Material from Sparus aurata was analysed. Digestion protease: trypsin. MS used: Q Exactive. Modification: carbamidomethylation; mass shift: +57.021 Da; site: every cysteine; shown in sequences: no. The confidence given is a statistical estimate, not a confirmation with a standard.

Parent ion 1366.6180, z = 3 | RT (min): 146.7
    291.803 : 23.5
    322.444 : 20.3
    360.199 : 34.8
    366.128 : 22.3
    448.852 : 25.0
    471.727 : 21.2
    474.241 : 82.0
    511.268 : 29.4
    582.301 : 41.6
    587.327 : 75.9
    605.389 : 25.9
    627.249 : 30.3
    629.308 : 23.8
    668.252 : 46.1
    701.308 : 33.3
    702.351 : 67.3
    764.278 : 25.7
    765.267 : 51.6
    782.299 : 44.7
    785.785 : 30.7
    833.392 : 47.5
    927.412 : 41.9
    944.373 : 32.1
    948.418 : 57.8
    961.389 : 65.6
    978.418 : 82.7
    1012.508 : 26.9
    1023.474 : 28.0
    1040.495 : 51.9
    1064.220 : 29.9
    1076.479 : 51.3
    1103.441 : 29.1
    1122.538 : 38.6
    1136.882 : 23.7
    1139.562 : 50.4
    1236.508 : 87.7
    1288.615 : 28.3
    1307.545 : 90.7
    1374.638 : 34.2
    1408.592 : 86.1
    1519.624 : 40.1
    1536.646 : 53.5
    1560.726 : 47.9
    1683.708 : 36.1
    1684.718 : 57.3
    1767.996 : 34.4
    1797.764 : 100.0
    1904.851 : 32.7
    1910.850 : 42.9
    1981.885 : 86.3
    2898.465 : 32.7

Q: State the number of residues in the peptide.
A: The peptide has 36 residues.

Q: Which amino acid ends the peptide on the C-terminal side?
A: R = arginine.

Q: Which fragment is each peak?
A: 360.199: y(3) +QGR, 474.241: y(4) +N, 587.327: y(5) +L, 702.351: y(6) +D, 833.392: y(7) +M, 948.418: y(8) +D, 1076.479: y(9) +Q, 1236.508: y(10) +C, 1307.545: y(11) +A, 1408.592: y(12) +T, 1536.646: y(13) +Q, 1683.708: y(14) +F, 1797.764: y(15) +N, 1910.850: y(16) +L, 1981.885: y(17) +A, 1560.726: y(27)++, 668.252: b(6), 782.299: b(7) +N, 978.418: b(9) +PV, 1374.638: b(12) +PLW, 1519.624: y(13)-NH3, 764.278: b(7)-H2O, 765.267: b(7)-NH3, 961.389: b(9)-NH3, 511.268: internal-PLWN, 582.301: internal-PLWNA, 1684.718: y(14) 13C

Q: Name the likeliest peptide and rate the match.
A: TDSSNYNPVPLWNAGCQIVALNFQTACQDMDLNQGR - 99%

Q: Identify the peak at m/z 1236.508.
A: The identity of the m/z 1236.508 peak is y(10): the last 10 residues (CQDMDLNQGR), charge 1+.

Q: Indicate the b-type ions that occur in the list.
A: b6, b7, b9 and b12.

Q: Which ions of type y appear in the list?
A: y3, y4, y5, y6, y7, y8, y9, y10, y11, y12, y13, y14, y15, y16, y17 and y27.